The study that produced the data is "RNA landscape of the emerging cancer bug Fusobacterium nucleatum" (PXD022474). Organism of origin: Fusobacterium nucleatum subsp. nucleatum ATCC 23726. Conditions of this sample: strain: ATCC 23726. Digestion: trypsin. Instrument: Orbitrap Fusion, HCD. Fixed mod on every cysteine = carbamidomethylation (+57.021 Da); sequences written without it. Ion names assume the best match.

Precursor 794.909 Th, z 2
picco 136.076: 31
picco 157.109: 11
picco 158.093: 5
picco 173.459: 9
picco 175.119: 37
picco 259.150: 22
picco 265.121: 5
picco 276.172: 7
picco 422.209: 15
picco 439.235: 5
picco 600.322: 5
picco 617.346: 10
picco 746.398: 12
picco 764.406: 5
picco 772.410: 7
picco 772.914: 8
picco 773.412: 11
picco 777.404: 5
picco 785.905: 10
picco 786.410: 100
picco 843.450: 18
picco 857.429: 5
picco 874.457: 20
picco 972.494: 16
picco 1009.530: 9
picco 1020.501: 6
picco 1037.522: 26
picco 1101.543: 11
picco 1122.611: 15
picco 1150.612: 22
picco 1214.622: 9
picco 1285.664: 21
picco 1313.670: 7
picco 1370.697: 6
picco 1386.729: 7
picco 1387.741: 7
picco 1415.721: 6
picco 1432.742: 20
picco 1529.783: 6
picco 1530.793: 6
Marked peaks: 136.076 immonium Y | 158.093 y1-NH3 | 175.119 y1 | 265.121 int. YT | 276.172 y2 | 422.209 y3-NH3 | 439.235 y3 | 600.322 b5-NH3 | 617.346 b5 | 746.398 b6 | 772.410 y6 | 786.410 precursor-NH3++ | 843.450 y7 | 857.429 b8-NH3 | 874.457 b8 | 972.494 y8 | 1009.530 a9 | 1020.501 b9-NH3 | 1037.522 b9 | 1101.543 y9 | 1122.611 a10 | 1150.612 b10 | 1214.622 y10 | 1285.664 y11 | 1313.670 b11 | 1415.721 y12-NH3 | 1432.742 y12
Call: RFALEEAGYIYTR - very high, 99%
Theoretical neutral mass: 1587.8045 Da | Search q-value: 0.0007 | Observed mass: 1587.803 Da